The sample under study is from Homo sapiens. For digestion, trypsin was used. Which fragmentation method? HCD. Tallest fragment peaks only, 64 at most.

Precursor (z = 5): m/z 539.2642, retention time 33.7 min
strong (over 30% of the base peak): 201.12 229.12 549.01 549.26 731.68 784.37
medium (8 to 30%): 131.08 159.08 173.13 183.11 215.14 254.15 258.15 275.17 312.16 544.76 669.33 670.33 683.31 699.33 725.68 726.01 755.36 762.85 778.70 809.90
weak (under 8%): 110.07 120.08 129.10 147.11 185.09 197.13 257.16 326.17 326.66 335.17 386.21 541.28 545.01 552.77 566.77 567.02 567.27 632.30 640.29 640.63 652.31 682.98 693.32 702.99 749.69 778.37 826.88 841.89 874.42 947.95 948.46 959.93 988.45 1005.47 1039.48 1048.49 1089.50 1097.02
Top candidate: VEISAPSNFEHRVHTGFDQHEQK
Assignment confidence: 99%
Monoisotopic mass: 2691.2790 Da | Error: +2.1 ppm | Explained intensity: 57% | Taxon: Homo sapiens | Measured neutral mass: 2691.285 Da | Residues whose order the peaks leave open: V1-E2, I3-S4, H11-H14, G16-D18, H20-E21
Assignments: 731.68 -> y18^3+, 201.12 -> a2, 229.12 -> b2, 755.36 -> y19^3+, 131.08 -> int(SA-28), 699.33 -> y17^3+, 670.33 -> y16^3+, 809.90 -> y13^2+, 159.08 -> int(SA), 258.15 -> y2-17, 669.33 -> y5, 275.17 -> y2, 1048.49 -> y17^2+, 129.10 -> y1-18, 110.07 -> immonium H, 1089.50 -> y9, 326.66 -> y5-17^2+, 948.46 -> y15^2+ M+1, 1097.02 -> y18^2+, 326.17 -> y5-18^2+, 120.08 -> immonium F, 541.28 -> y4, 988.45 -> y8, 386.21 -> y3-18, 874.42 -> y14^2+, 257.16 -> y2-18, 335.17 -> y5^2+, 947.95 -> y15^2+, 147.11 -> y1, 652.31 -> y5-17, 632.30 -> y15^3+, 1039.48 -> y17-18^2+, 185.09 -> int(PS)